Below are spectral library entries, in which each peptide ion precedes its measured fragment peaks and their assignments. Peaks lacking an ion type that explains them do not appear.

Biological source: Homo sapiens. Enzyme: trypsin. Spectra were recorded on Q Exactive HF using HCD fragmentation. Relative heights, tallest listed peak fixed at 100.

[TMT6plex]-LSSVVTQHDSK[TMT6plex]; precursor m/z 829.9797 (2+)
110.07   17 <immonium H>
230.17   100 <tag ion>
253.09   8 <internal-HD>
315.26   18 <a1>
343.25   25 <b1>
376.28   16 <y1>
402.29   6 <a2>
412.28   3 <b2-H2O>
430.29   16 <b2>
463.31   69 <y2>
482.20   5 <internal-TQHD>
489.32   9 <a3>
499.31   10 <b3-H2O>
517.32   35 <b3>
578.33   19 <y3>
588.39   23 <a4>
598.38   10 <b4-H2O>
616.39   37 <b4>
687.46   7 <a5>
715.39   25 <y4>
715.45   28 <b5>
798.49   8 <b6-H2O>
816.50   13 <b6>
825.44   3 <y5-H2O>
826.43   5 <y5-NH3>
843.45   7 <y5>
916.57   4 <a7>
926.49   3 <y6-H2O>
926.55   6 <b7-H2O>
944.50   19 <y6>
944.56   14 <b7>
1043.57   12 <y7>
1081.62   4 <b8>
1142.63   3 <y8>
1196.65   11 <b9>
1316.70   10 <y10>
Match confidence: 0.99

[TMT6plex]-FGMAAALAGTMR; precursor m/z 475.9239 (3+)
112.09   4 <immonium R-NH3>
115.09   5 <internal-AA-CO>
120.08   4 <immonium F>
143.08   2 <internal-AA>
157.13   14 <internal-AL-CO>
158.09   14 <y1-NH3>
159.08   2 <internal-GT>
175.12   30 <y1>
185.13   7 <internal-AL>
205.10   5 <internal-TM-CO>
212.10   4 <internal-AGT-H2O>
230.11   9 <internal-AGT>
230.17   20 <tag ion>
233.10   3 <internal-TM>
289.13   15 <y2-NH3>
306.16   4 <y2>
349.24   5 <a1>
377.24   12 <b1>
389.20   2 <y3-H2O>
390.18   3 <y3-NH3>
406.27   2 <a2>
407.21   4 <y3>
434.26   34 <b2>
446.22   5 <y4-H2O>
447.20   6 <y4-NH3>
464.23   43 <y4>
517.26   4 <y5-H2O>
518.24   5 <y5-NH3>
535.27   55 <y5>
537.31   20 <a3>
565.30   64 <b3>
608.34   17 <a4>
636.34   100 <b4>
648.35   17 <y6>
679.38   14 <a5>
707.37   77 <b5>
719.39   8 <y7>
750.42   7 <a6>
778.41   30 <b6>
790.42   2 <y8>
Match confidence: 0.99